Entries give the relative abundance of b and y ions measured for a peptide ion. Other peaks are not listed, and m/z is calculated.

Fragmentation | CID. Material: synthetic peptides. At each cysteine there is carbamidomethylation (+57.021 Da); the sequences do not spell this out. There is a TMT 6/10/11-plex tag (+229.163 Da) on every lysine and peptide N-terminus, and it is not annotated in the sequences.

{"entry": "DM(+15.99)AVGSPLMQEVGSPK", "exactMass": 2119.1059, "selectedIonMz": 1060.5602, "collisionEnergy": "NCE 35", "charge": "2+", "x": [345.20, 376.28, 473.33, 492.23, 560.36, 563.27, 617.38, 662.34, 701.38, 716.45, 719.36, 729.89, 779.43, 806.39, 814.95, 845.49, 888.47, 903.44, 973.55, 1016.53, 1104.59, 1147.57, 1217.68, 1275.63, 1314.73, 1401.76, 1404.67, 1458.78, 1503.74, 1557.85, 1560.76, 1628.89, 1647.79, 1744.84, 1775.92], "RelativeIntensity": [27, 40, 100, 8, 19, 18, 59, 29, 3, 43, 11, 2, 4, 41, 2, 22, 40, 8, 21, 26, 22, 15, 4, 11, 69, 15, 18, 54, 26, 12, 8, 7, 23, 4, 9], "label": ["b1", "y1", "y2", "b2", "y3", "b3", "y4", "b4", "y11++", "y5", "b5", "y12++", "y13++", "b6", "y14++", "y6", "y15++", "b7", "y7", "b8", "y8", "b9", "y9", "b10", "y10", "y11", "b11", "y12", "b12", "y13", "b13", "y14", "b14", "b15", "y15"]}

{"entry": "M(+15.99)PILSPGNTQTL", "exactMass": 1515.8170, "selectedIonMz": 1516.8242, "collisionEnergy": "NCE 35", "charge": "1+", "x": [587.34, 633.32, 700.43, 730.37, 787.46, 817.41, 930.49, 941.53, 1055.58, 1140.63, 1156.62, 1284.68, 1385.73], "RelativeIntensity": [12, 1, 36, 64, 70, 26, 8, 5, 16, 100, 13, 28, 39], "label": ["b3", "y6", "b4", "y7", "b5", "y8", "y9", "b7", "b8", "y11", "b9", "b10", "b11"]}

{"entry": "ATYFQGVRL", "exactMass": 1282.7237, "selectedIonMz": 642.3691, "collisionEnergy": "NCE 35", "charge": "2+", "x": [288.20, 301.21, 387.27, 402.26, 444.29, 565.32, 572.35, 576.82, 712.39, 719.42, 840.45, 882.48, 897.47, 983.53, 996.54], "RelativeIntensity": [3, 20, 1, 13, 8, 29, 8, 100, 29, 15, 39, 20, 36, 41, 29], "label": ["y2", "b1", "y3", "b2", "y4", "b3", "y5", "b8++", "b4", "y6", "b5", "y7", "b6", "y8", "b7"]}

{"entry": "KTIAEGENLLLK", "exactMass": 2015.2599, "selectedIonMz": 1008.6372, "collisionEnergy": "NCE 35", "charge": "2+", "x": [376.28, 489.36, 508.32, 529.83, 572.84, 587.43, 594.36, 602.44, 651.38, 688.48, 707.92, 715.53, 764.46, 801.56, 821.00, 829.57, 872.60, 958.61, 1001.64, 1015.63, 1058.66, 1144.68, 1187.70, 1215.71, 1301.75, 1328.80, 1414.83, 1429.85, 1527.91, 1641.00], "RelativeIntensity": [58, 38, 4, 2, 9, 36, 40, 33, 31, 11, 49, 7, 44, 9, 7, 51, 64, 100, 47, 44, 4, 22, 22, 53, 9, 11, 29, 29, 16, 36], "label": ["y1", "y2", "y7++", "b6++", "y8++", "b1", "b7++", "y3", "b8++", "b2", "b9++", "y4", "b10++", "b3", "b11++", "y5", "b4", "y6", "b5", "y7", "b6", "y8", "b7", "y9", "b8", "y10", "b9", "y11", "b10", "b11"]}

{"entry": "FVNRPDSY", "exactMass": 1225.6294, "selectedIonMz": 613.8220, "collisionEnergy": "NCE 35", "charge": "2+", "x": [373.73, 377.24, 422.26, 476.31, 479.77, 481.19, 523.29, 590.35, 746.45, 751.34, 850.41], "RelativeIntensity": [8, 4, 1, 4, 100, 4, 8, 4, 3, 2, 4], "label": ["b4++", "b1", "b5++", "b2", "b6++", "y4", "b7++", "b3", "b4", "y6", "y7"]}

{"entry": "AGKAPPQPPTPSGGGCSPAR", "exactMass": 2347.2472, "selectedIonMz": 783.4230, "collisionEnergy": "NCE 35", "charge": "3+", "x": [301.21, 343.21, 358.23, 393.77, 442.29, 473.21, 490.82, 523.74, 554.85, 572.26, 603.37, 620.79, 647.29, 651.90, 702.42, 704.31, 715.49, 733.35, 750.95, 761.34, 786.52, 848.37, 851.49, 880.00, 883.58, 945.42, 960.01, 1003.53, 1024.53, 1046.47, 1052.06, 1087.58, 1108.69, 1143.52, 1240.57, 1368.63, 1403.84, 1465.69, 1562.74], "RelativeIntensity": [2, 1, 4, 13, 7, 6, 3, 2, 100, 3, 6, 96, 1, 1, 14, 2, 13, 2, 7, 9, 12, 3, 1, 1, 1, 29, 1, 2, 4, 5, 1, 3, 57, 19, 52, 1, 1, 3, 4], "label": ["b1", "y3", "b2", "b4++", "b5++", "y10++", "b6++", "y11++", "b7++", "y12++", "b8++", "y13++", "y6", "b9++", "b10++", "y7", "b3", "y15++", "b11++", "y8", "b4", "y9", "b14++", "b15++", "b5", "y10", "b16++", "b17++", "y19++", "y11", "b18++", "b19++", "b7", "y12", "y13", "y14", "b10", "y15", "y16"]}

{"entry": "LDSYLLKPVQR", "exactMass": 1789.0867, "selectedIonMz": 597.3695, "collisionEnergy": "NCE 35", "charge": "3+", "x": [175.12, 343.25, 428.78, 458.28, 485.32, 499.30, 541.87, 545.31, 623.40, 646.40, 666.91, 694.93, 708.38, 724.43, 744.47, 808.49, 821.46, 856.56, 934.54, 969.64, 1082.72, 1291.80], "RelativeIntensity": [3, 6, 4, 37, 6, 28, 7, 6, 12, 100, 73, 2, 10, 20, 17, 40, 10, 6, 6, 4, 1, 1], "label": ["y1", "b1", "y5++", "b2", "y6++", "y4", "y7++", "b3", "y8++", "b7++", "y9++", "b8++", "b4", "y10++", "b9++", "b10++", "b5", "y5", "b6", "y6", "y7", "b7"]}

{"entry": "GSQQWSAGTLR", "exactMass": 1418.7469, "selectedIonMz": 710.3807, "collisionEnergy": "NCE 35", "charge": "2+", "x": [259.16, 287.19, 288.20, 374.22, 389.25, 395.71, 446.27, 502.28, 517.31, 523.77, 567.29, 604.34, 630.34, 790.42, 816.42, 903.45, 918.48, 974.49, 1031.51, 1046.54, 1132.56, 1133.57, 1245.64], "RelativeIntensity": [5, 16, 10, 21, 4, 3, 22, 48, 22, 2, 10, 48, 100, 54, 67, 60, 31, 54, 28, 20, 38, 52, 38], "label": ["y5++", "b1", "y2", "b2", "y3", "y7++", "y4", "b3", "y5", "y9++", "y10++", "y6", "b4", "y7", "b5", "b6", "y8", "b7", "b8", "y9", "b9", "y10", "b10"]}

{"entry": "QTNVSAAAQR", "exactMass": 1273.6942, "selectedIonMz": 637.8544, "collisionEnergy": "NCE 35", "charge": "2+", "x": [258.65, 303.18, 351.70, 358.23, 374.21, 408.72, 445.25, 459.28, 516.29, 573.32, 603.32, 672.39, 702.39, 759.42, 816.43, 830.46, 901.49, 917.48, 972.53, 1100.59], "RelativeIntensity": [1, 3, 3, 43, 10, 4, 14, 21, 14, 50, 43, 37, 21, 29, 37, 43, 60, 100, 50, 59], "label": ["y5++", "y2", "y7++", "b1", "y3", "y8++", "y4", "b2", "y5", "b3", "y6", "b4", "y7", "b5", "y8", "b6", "b7", "y9", "b8", "b9"]}